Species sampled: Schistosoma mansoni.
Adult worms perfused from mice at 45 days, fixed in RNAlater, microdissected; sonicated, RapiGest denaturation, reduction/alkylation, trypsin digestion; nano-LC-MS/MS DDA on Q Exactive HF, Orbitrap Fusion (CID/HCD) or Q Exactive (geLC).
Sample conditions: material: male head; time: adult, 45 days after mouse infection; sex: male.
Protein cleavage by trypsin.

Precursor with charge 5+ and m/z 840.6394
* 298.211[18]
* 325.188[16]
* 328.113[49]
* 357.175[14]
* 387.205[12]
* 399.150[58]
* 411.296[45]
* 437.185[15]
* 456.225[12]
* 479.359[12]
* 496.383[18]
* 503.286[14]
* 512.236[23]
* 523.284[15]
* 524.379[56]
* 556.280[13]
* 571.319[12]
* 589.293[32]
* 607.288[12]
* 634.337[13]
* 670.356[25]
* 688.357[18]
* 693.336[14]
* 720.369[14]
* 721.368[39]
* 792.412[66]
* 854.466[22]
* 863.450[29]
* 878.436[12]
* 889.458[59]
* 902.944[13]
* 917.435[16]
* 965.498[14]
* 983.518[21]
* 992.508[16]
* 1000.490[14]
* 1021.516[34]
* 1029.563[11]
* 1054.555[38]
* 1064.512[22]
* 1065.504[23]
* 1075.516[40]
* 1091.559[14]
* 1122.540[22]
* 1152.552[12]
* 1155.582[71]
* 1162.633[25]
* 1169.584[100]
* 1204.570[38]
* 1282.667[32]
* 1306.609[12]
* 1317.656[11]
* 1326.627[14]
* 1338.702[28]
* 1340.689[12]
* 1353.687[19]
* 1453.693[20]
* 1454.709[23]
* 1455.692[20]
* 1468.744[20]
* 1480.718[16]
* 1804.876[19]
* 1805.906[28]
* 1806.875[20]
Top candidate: C(+57.02)IISVLQDPSLLSHDQLYALKPVQYLEGEPVHDFFK - 90%
Modifications: carbamidomethylation on C1
Theoretical neutral mass: 4198.1449 Da
Error: +3.7 ppm
Matched intensity: 24%
Bond coverage: 11 of 35
Neutral mass: 4198.161 Da
Order taken from the database: C1-I3, S4-Q16, L17-K21, P22-Q24, G28-E29, D33-K36
Interpreted peaks: 792.412 y6, 889.458 y7, 1075.516 y9, 1204.570 y10, 1806.875 b16, 1804.876 y15, 325.188 internal-PVQ, 1480.718 y12, 1000.490 y8-H2O, 357.175 internal-LQD, 693.336 y5, 556.280 y4, 902.944 y15++, 387.205 b3, 456.225 b4-H2O, 1317.656 y11